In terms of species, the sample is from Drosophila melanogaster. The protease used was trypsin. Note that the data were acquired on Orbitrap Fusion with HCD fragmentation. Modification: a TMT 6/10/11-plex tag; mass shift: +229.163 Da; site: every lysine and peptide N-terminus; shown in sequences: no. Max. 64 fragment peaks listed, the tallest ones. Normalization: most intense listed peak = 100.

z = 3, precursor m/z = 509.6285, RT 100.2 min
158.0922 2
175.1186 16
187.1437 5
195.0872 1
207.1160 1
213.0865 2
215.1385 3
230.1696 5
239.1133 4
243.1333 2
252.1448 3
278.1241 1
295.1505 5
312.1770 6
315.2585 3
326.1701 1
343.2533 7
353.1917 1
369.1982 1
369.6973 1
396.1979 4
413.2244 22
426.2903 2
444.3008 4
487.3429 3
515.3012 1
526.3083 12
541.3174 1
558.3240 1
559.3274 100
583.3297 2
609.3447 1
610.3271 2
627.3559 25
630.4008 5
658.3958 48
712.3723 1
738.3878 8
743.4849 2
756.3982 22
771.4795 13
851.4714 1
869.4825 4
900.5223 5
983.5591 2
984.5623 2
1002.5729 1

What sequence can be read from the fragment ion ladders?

The precursor sits at m/z 509.6285 with charge 3+, so the neutral mass is 1525.864 Da.

y ladder as read from the C-terminus, with water plus a proton (19.018) as the base:
y1 175.1186: +156.1008 = R
y2 312.1770: +137.0584 = H
y3 413.2244: +101.0474 = T
y4 526.3083: +113.0839 = L/I
y5 627.3559: +101.0476 = T
y6 756.3982: +129.0423 = E
y7 869.4825: +113.0843 = L/I
Remainder from the last y ion to MH+: 657.39 = a gap that this step does not resolve

b ladder from the N-terminus, baseline proton = 1.007:
b1 343.2533: +342.2460 = L/I with the terminal +229.16
b2 444.3008: +101.0475 = T
b3 559.3274: +115.0266 = D
b4 658.3958: +99.0684 = V
b5 771.4795: +113.0837 = L/I
b6 900.5223: +129.0428 = E

Match: ITDVLETITHR, calculated mass 1525.867 Da. Telling L from I takes more than these masses.

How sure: 99%
Interpreted peaks: 559.33 -> b3, 658.40 -> b4, 627.36 -> y5, 756.40 -> y6, 413.22 -> y3, 175.12 -> y1, 771.48 -> b5, 526.31 -> y4, 738.39 -> y6-H2O, 343.25 -> b1, 312.18 -> y2, 230.17 -> cleaved tag, 630.40 -> a4, 295.15 -> y2-NH3, 187.14 -> internal-TI-CO, 900.52 -> b6, 396.20 -> y3-NH3, 239.11 -> internal-TH, 869.48 -> y7, 444.30 -> b2, 215.14 -> internal-TI, 315.26 -> a1, 243.13 -> internal-LE, 426.29 -> b2-H2O, 610.33 -> y5-NH3, 158.09 -> y1-NH3, 984.56 -> b7-H2O iso1, 983.56 -> b7-H2O, 743.48 -> a5, 369.70 -> y6-H2O²⁺, 609.34 -> y5-H2O, 851.47 -> y7-H2O, 541.32 -> b3-H2O, 207.12 -> y3²⁺